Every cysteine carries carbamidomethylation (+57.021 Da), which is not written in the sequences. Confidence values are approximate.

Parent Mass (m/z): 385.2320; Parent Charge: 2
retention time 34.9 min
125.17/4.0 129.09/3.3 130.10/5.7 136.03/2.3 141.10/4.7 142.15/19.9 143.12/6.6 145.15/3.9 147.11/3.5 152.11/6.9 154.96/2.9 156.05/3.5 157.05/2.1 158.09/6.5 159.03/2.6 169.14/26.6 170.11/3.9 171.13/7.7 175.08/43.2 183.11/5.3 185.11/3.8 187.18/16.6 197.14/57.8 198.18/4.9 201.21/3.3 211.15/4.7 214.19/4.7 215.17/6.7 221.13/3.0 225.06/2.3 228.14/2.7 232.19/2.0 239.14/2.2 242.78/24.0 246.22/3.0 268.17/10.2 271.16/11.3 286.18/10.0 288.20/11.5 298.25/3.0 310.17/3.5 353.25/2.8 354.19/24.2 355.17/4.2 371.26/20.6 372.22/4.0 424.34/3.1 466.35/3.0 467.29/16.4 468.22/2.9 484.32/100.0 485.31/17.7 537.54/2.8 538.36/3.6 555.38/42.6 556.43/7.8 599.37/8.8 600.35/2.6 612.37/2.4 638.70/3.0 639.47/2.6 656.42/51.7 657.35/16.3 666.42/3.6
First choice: IGDLPVR
Match probability: 0.99
Modifications: none
Calculated monoisotopic mass: 768.4494 Da
Matched intensity: 53%
Backbone bonds with an ion: 5 of 6
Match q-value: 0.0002
Protein match: Phosphoglycerate mutase family protein (MSMEG_4193, A0QZY4)
Protein's organism: Mycolicibacterium smegmatis
Neutral mass: 768.449 Da
Peak annotations:
- y1, 175.08
- y3, 371.26
- y4, 484.32
- y4++, 242.78
- y5, 599.37
- y6, 656.42
- b2, 171.13
- b3, 286.18
- y1-NH3, 158.09
- y3-H2O, 353.25
- y3-NH3, 354.19
- y4-NH3, 467.29
- b3-H2O, 268.17
- y3-NH3 isotope, 355.17
- y3 isotope, 372.22
- y4-NH3 isotope, 468.22
- y4 isotope, 485.31
- y5 isotope, 600.35
- y6 isotope, 657.35

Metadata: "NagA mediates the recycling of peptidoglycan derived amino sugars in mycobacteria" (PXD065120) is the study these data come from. Species: Mycolicibacterium smegmatis. Cells grown in 7H9 to OD600 0.8, lysed by lysozyme, bead-beating and sonication; proteins run briefly on SDS-PAGE, in-gel trypsin digestion; nanoLC on Orbitrap Fusion, HCD, label-free. Sample conditions: material: whole cells; medium: Middlebrook 7H9; time: mid-exponential phase (OD600 0.8); genotype: nagA deletion mutant. Enzyme used for proteolysis: trypsin. Data were collected on Orbitrap Fusion. Fragment masses are of low resolution, good to about 0.5 m/z.